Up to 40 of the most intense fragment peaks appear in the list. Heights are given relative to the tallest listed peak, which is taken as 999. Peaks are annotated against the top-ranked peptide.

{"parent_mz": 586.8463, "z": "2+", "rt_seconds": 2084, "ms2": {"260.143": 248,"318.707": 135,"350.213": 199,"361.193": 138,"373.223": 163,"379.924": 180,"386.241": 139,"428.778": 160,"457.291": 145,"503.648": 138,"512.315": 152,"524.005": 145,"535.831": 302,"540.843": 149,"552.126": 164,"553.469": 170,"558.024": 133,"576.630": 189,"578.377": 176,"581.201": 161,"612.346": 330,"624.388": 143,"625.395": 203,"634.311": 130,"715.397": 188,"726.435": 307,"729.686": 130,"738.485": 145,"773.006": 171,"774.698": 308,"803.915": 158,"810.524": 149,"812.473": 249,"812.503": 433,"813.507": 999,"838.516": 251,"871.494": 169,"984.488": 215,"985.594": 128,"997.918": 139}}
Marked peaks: 812.503 = y7, 260.143 = b2 +MK, 361.193 = b3 +T, 871.494 = b7, 512.315 = y9-H2O++
Call: MKTPWKVLLG (90%)
Mods: none; Formula: C56H93N13O12S; Intensity explained: 14%; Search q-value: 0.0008; Source protein: Dipeptidyl peptidase 4 (Dpp4, P28843); Position in protein: 1-10; Taxon: Mus musculus; Stretches of unproven order: M1-K2, P4-V7, L8-G10

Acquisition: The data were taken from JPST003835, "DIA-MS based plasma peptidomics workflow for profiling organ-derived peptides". Derived from Mus musculus. Experimental condition: material: liver; extract: endogenous peptide extract. There was no protease digestion in this experiment. The mass spectrometer used for acquisition was timsTOF HT.